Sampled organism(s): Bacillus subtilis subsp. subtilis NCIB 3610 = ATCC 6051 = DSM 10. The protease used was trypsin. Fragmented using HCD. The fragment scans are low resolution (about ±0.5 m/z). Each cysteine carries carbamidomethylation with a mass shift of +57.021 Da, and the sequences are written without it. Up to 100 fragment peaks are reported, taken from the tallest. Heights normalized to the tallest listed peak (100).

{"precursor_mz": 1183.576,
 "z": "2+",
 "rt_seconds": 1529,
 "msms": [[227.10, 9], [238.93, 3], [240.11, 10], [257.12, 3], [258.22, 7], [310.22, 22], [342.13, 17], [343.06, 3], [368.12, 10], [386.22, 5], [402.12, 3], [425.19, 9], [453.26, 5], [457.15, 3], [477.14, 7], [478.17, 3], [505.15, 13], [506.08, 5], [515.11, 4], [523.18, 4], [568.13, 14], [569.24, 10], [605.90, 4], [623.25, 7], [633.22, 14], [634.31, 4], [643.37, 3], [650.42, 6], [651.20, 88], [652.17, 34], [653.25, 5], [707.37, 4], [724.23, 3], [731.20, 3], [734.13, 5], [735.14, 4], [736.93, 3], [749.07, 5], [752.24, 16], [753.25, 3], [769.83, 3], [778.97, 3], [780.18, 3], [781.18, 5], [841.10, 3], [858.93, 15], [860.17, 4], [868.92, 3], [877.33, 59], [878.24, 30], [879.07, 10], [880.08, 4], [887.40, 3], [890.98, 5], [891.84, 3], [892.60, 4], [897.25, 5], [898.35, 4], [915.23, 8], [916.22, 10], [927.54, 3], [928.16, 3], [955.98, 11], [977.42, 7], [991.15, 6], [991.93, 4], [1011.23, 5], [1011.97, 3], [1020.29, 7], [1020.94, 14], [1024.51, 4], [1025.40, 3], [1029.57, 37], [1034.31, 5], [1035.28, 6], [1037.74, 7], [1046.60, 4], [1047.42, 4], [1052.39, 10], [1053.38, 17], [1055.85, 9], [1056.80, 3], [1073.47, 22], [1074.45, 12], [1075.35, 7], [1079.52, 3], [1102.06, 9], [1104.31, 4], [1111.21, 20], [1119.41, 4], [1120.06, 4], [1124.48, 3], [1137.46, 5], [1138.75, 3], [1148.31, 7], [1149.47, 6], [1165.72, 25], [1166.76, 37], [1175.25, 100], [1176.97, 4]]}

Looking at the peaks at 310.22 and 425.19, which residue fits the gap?
A residue mass of 115.03, that of aspartate (D), matches the observed gap of 114.97.

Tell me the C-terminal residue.
Lysine, K.

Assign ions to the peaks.
240.11 b2-H2O+, 310.22 y2+, 368.12 b3-H2O+, 386.22 b3+, 425.19 y3+, 457.15 b4+, 623.25 a6+, 633.22 b6-H2O+ or y5-H2O+, 651.20 y5+ or b6+, 724.23 a7+, 752.24 b7+, 753.25 b7+ M+1, 858.93 y14++ or b15++, 877.33 y7+, 878.24 y7+ M+1, 887.40 a8+, 897.25 b8-H2O+, 1034.31 b9-H2O+, 1035.28 b9-NH3+, 1052.39 b9+, 1073.47 y9+, 1074.45 y9+ M+1, 1137.46 a10+

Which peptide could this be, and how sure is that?
#1 EQQAGHTYHIKPVPEPEDYK - firm, 99%

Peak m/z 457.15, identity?
The signal at m/z 457.15 is annotated b4+: the first 4 residues (EQQA), charge 1+.

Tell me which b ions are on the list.
b3, b4, b7 and b9.

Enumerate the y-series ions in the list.
y2, y3, y7 and y9.